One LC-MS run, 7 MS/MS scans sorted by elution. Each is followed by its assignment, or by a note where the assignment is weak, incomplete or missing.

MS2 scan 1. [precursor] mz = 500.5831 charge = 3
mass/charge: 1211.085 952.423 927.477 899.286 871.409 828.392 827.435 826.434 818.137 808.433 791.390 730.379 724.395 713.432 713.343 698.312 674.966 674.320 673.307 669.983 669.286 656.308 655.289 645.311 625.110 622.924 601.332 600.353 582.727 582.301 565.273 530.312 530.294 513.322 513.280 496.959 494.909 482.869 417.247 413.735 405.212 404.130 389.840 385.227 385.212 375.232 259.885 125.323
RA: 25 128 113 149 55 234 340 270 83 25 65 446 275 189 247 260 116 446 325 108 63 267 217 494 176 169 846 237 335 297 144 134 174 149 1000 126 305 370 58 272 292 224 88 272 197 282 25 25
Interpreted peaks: b4 at 513.280, y5 at 601.332, y6 at 730.379, y7 at 827.435, b5 at 673.307, precursor-NH3+++ at 494.909, y7-H2O++ at 405.212, y6-NH3 at 713.343, b5-H2O at 655.289, b3 at 385.212, y3 at 417.247
Leading candidate: RLDQC[+57.0215]PESPLQ[+0.9840]R
Assignment confidence: fairly confident
Not ruled out: none close
Chemical formula: C61H102N20O22S; Matched intensity: 38%; Measured neutral mass: 1498.727 Da

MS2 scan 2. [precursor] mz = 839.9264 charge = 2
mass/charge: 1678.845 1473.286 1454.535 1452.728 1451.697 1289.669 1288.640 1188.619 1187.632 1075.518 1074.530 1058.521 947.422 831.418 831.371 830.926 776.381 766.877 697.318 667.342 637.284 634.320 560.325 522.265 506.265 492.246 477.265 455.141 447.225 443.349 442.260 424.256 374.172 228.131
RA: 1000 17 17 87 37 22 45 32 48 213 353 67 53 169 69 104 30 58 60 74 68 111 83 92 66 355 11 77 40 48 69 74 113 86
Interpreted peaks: precursor at 1678.845, b4 at 492.246, y9 at 1074.530, precursor-NH3++ at 831.418, b3-NH3 at 374.172, precursor-H2O++ at 830.926, b2 at 228.131, y5 at 637.284, b13++ at 766.877, y10 at 1187.632, y11 at 1288.640, y12 at 1451.697
Leading candidate: QVYTLPPSREEMTK
Assignment confidence: leaning
Not ruled out: none close
Measured neutral mass: 1677.838 Da

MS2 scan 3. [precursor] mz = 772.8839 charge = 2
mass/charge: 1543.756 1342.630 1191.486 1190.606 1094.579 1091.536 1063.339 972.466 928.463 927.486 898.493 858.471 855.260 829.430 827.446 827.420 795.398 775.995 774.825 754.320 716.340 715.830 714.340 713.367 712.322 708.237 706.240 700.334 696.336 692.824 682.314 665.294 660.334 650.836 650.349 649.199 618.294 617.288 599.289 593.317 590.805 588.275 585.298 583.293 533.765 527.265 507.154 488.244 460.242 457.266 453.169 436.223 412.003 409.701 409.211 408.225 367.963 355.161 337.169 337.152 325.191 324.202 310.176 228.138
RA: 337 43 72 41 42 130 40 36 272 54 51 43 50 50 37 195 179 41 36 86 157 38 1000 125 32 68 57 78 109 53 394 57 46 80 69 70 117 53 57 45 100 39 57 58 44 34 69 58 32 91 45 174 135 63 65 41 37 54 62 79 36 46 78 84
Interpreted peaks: y6 at 714.340, b8 at 928.463, y7 at 827.420, b4-H2O at 436.223, y9 at 1091.536, y6-H2O at 696.336, y11-H2O++ at 650.836, b3-H2O at 337.152, b6-H2O at 700.334, b5-H2O at 599.289, b3 at 355.161, b5 at 617.288, y10 at 1190.606
Leading candidate: EPQVYTLPPSREE
Assignment confidence: confident
Not ruled out: none close
Chemical formula: C68H105N17O24; Matched intensity: 38%; Measured neutral mass: 1543.753 Da; Termini: one end was not made by the enzyme

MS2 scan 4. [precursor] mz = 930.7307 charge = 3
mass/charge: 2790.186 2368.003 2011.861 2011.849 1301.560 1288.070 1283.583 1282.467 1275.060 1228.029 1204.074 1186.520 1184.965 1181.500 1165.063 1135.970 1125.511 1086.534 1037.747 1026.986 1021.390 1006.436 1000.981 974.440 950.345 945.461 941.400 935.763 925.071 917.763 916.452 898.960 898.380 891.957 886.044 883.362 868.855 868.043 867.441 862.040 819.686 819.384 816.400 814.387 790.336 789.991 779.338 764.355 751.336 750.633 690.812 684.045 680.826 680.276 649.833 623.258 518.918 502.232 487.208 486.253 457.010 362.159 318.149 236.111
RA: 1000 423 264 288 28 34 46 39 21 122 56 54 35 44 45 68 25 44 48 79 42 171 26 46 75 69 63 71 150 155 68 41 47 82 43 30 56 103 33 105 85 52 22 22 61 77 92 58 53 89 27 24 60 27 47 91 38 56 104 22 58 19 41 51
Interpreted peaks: precursor at 2790.186, y20 at 2368.003, y17 at 2011.861, y17++ at 1006.436, precursor-NH3+++ at 925.071, y21++ at 1228.029, y22+++ at 868.043, b7 at 779.338, y19++ at 1135.970, b5-H2O at 502.232, b3-H2O at 318.149, y22++ at 1301.560, b6 at 680.276, y9 at 1125.511
Leading candidate: TSFSPC[+57.0215]VPQC[+57.0215]QTQGSYGSFTEQ[+0.9840]HR
Assignment confidence: tentative
Not ruled out: TSFSPC[+57.0215]VPQC[+57.0215]Q[+0.9840]TQGSYGSFTEQHR - doubtful; TSFSPC[+57.0215]VPQ[+0.9840]C[+57.0215]QTQGSYGSFTEQHR - doubtful; TSFSPC[+57.0215]VPQC[+57.0215]QTQ[+0.9840]GSYGSFTEQHR - doubtful
Measured neutral mass: 2789.170 Da

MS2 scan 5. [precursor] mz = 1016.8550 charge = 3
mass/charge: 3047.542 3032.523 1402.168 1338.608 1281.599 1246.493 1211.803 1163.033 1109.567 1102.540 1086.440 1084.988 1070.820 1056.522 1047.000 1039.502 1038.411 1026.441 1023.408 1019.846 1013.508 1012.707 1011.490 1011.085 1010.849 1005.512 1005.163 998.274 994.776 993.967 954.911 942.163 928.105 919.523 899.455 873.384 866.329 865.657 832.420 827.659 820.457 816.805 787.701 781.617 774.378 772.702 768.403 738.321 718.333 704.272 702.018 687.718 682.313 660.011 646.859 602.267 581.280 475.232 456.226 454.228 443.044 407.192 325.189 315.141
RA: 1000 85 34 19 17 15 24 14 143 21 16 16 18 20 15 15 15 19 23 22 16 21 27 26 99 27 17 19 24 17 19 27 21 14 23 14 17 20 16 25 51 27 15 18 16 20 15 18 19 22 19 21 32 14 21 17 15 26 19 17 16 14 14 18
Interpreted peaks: y19++ at 1109.567, precursor-H2O+++ at 1010.849, y7 at 820.457, b24++ at 1402.168, b18-H2O++ at 1056.522, b6 at 718.333, b4 at 454.228, y8 at 919.523
Leading candidate: EPQVYTLPPSREEMTKN[+0.9840]QVSLTC[+57.0215]LVK
Assignment confidence: doubtful
Not ruled out: EPQVYTLPPSREEMTKNQ[+0.9840]VSLTC[+57.0215]LVK - doubtful
Measured neutral mass: 3047.543 Da

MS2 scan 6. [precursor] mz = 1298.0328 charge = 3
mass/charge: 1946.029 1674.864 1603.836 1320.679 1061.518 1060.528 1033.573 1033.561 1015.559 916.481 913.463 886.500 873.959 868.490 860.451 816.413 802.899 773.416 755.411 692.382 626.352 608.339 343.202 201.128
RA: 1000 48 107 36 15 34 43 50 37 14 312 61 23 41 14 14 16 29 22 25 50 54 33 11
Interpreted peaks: none made
Leading candidate: none found
Measured neutral mass: 3891.077 Da

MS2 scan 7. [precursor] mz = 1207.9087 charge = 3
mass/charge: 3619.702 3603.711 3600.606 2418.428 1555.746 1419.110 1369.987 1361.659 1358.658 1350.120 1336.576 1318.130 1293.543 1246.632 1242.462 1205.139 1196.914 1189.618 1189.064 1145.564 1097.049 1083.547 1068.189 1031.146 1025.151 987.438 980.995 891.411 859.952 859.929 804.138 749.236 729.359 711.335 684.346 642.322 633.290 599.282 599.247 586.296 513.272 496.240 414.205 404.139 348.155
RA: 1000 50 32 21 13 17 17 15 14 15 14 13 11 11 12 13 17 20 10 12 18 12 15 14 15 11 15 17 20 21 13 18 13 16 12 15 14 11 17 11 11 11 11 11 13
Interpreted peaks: b7-H2O at 711.335, b6 at 642.322, y18++ at 980.995, b25++ at 1336.576, y21++ at 1145.564, b5-H2O at 496.240, b10 at 987.438, y22++ at 1189.064
Leading candidate: VDN[+0.9840]ALQSGNSQESVTEQDSKDSTYSLSSTLTLSK with an M+1 precursor
Assignment confidence: doubtful
Not ruled out: VDNALQSGNSQ[+0.9840]ESVTEQDSKDSTYSLSSTLTLSK with an M+1 precursor - doubtful; VDNALQ[+0.9840]SGNSQ[+0.9840]ESVTEQDSKDSTYSLSSTLTLSK - doubtful; VDN[+0.9840]ALQSGNSQ[+0.9840]ESVTEQDSKDSTYSLSSTLTLSK - doubtful
Measured neutral mass: 3620.704 Da (M+1 peak)

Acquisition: Digested with trypsin. The measurements were made on Q Exactive.